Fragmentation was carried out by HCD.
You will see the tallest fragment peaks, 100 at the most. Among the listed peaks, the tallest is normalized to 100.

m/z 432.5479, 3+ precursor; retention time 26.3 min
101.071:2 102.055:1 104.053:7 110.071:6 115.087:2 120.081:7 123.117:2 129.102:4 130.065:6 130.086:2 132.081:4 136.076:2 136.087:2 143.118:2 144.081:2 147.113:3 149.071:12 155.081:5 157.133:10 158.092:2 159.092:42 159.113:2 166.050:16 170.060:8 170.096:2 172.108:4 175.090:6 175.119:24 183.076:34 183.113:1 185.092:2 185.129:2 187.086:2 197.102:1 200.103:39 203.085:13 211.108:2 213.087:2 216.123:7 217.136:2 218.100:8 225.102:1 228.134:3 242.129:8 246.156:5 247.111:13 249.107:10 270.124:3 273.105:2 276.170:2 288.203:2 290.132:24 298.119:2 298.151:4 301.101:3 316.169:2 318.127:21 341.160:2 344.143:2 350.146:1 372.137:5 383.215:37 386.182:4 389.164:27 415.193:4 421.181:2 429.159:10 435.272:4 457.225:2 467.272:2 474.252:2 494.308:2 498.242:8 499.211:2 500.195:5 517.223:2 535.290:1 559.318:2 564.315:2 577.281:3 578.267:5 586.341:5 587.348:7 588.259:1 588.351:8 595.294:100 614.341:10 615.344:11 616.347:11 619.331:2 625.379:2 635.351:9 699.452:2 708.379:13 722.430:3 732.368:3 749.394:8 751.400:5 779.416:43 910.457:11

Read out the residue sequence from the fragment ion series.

The neutral mass of the precursor (m/z 432.5479, 3+) is 1294.622 Da.

We read the y series from the C-terminus, starting from water plus a proton (19.018):
y1 175.119: +156.101 = R
y2 246.156: +71.037 = A
y3 383.215: +137.059 = H
y4 498.242: +115.027 = D
y5 595.294: +97.052 = P
y6 708.379: +113.085 = L/I
y7 779.416: +71.037 = A
y8 910.457: +131.041 = M
Last y ion to whole peptide (MH+): 385.17 = an open gap

In the b series, reading runs from the N-terminus and begins at a proton (1.007):
b2 200.103: +199.096 = a gap consistent with A + Q
b3 386.182: +186.079 = W
b4 517.223: +131.041 = M
b5 588.259: +71.036 = A

What the steps support is {199.096}WMALPDHAR; they leave the rest open. I and L are not distinguished.

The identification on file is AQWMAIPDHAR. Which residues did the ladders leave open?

199.096 Da is AQ, whose residues add up to 199.096.
Peptide mass: 1294.624 Da (calculated).

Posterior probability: 0.99
Peak identities:
y_5: 595.294
y_7: 779.416
immonium W: 159.092
b_2: 200.103
y_3: 383.215
b_2-NH3: 183.076
internal WMA: 389.164
y_1: 175.119
internal WM-CO: 290.132
internal WM: 318.127
y_6: 708.379
internal MA: 203.085
y_8: 910.457
internal AI-CO: 157.133
y_4: 498.242
immonium M: 104.053
immonium H: 110.071
internal MA-CO: 175.090
y_2: 246.156
y_5-NH3: 578.267
b_4-NH3: 500.195
b_3: 386.182
y_5²⁺: 298.151
a_2: 172.108
y_5-H2O: 577.281
internal MAI: 316.169
b_4-H2O: 499.211
internal AI: 185.129
y_1-NH3: 158.092
internal PD: 213.087
b_4: 517.223
internal PDHA: 421.181
immonium Q: 101.071
internal PD-CO: 185.092
internal PDH: 350.146
b_5: 588.259